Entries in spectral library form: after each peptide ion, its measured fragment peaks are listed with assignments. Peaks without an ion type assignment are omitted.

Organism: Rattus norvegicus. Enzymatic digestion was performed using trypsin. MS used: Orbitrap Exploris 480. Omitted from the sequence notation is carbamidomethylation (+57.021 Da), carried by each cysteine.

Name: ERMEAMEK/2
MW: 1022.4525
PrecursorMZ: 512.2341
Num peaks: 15
129.102 100 y1-H2O
147.113 56 y1
258.145 18 y2-H2O
269.125 5 b2-NH3
276.155 8 y2
400.162 4 b3-NH3
447.709 4 y7++
503.230 9 parent-H2O++
546.232 10 b4
589.277 5 a5
617.271 27 b5
720.317 20 a6
748.311 37 b6
849.358 18 a7
877.352 21 b7
Confidence: 99%

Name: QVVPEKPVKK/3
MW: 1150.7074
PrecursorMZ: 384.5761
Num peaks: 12
129.102 100 y1-H2O
147.113 33 y1
200.139 8 a2
210.124 10 b2-H2O
211.108 4 b2-NH3
275.208 8 y2
309.192 10 b3-H2O
378.572 4 parent-H2O+++
471.329 23 y4
599.425 5 y5
728.467 5 y6
825.519 41 y7
Confidence: 99%

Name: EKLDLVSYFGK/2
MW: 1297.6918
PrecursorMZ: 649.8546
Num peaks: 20
120.081 22 immonium F
129.102 100 y1-H2O
136.076 19 immonium Y
147.113 24 y1
201.123 6 int LD-CO
204.134 21 y2
229.118 4 int LD
240.134 40 b2-H2O
258.145 7 b2
342.202 4 int LDL
351.203 20 y3
371.229 12 b3
468.245 6 b4-H2O
514.266 9 y4
585.335 4 y10++
601.298 22 y5
700.367 15 y6
813.452 11 y7
928.477 22 y8
1041.562 22 y9
Confidence: 99%